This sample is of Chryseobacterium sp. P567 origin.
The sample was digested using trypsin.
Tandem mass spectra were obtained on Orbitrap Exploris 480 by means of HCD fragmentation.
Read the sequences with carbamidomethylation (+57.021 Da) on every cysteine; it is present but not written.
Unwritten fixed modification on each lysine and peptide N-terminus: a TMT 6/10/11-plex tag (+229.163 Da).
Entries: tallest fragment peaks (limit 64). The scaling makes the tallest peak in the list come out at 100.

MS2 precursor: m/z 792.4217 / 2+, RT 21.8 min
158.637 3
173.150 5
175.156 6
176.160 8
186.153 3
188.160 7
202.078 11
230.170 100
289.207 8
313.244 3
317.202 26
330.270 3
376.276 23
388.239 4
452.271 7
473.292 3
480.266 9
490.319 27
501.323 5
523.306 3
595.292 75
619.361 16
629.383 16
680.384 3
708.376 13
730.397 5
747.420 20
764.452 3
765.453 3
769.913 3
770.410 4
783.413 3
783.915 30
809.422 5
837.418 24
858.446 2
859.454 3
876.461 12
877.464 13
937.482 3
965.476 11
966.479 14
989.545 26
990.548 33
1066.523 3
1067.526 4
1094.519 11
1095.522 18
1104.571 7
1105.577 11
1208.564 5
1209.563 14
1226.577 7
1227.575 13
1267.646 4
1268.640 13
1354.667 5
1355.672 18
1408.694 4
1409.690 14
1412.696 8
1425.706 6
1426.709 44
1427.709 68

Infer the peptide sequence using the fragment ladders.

The precursor is at m/z 792.4217, its charge is 2+, and its neutral mass is 1582.829 Da.

Start at 19.018 (water plus a proton) and follow the y series from the C-terminus:
y1 376.276: +357.258 = K(+229.16)
y2 490.319: +114.043 = N
y3 619.361: +129.042 = E
y4 747.420: +128.059 = Q
y5 876.461: +129.041 = E
y6 989.545: +113.084 = L/I
y7 1104.571: +115.026 = D
y8 1267.646: +163.075 = Y
What remains between the final y ion and the whole peptide (MH+)? 316.19 = S with the terminal +229.16

The b series is read from the N-terminus and starts from a proton (1.007):
b1 317.202: +316.195 = S with the terminal +229.16
b2 480.266: +163.064 = Y
b3 595.292: +115.026 = D
b4 708.376: +113.084 = L/I
b5 837.418: +129.042 = E
b6 965.476: +128.058 = Q
b7 1094.519: +129.043 = E
b8 1208.564: +114.045 = N
How far from the last b ion to MH+ minus water? 357.26 = K(+229.16)

The peptide comes out as SYDLEQENK, calculated mass 1582.824 Da. The ladders do not distinguish L from I.

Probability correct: 99%
Interpreted peaks:
- cleaved tag, 230.170
- a1, 289.207
- b1, 317.202
- y1, 376.276
- a2, 452.271
- y2-NH3, 473.292
- b2, 480.266
- y2, 490.319
- b3, 595.292
- y3, 619.361
- a4, 680.384
- b4, 708.376
- y4-NH3, 730.397
- y4, 747.420
- precursor-H2O²⁺, 783.413
- a5, 809.422
- b5, 837.418
- y5-H2O, 858.446
- y5-H2O M+1, 859.454
- y5, 876.461
- a6, 937.482
- b6, 965.476
- b6 M+1, 966.479
- y6, 989.545
- a7, 1066.523
- a7 M+1, 1067.526
- b7, 1094.519
- y7, 1104.571
- b8, 1208.564
- y8, 1267.646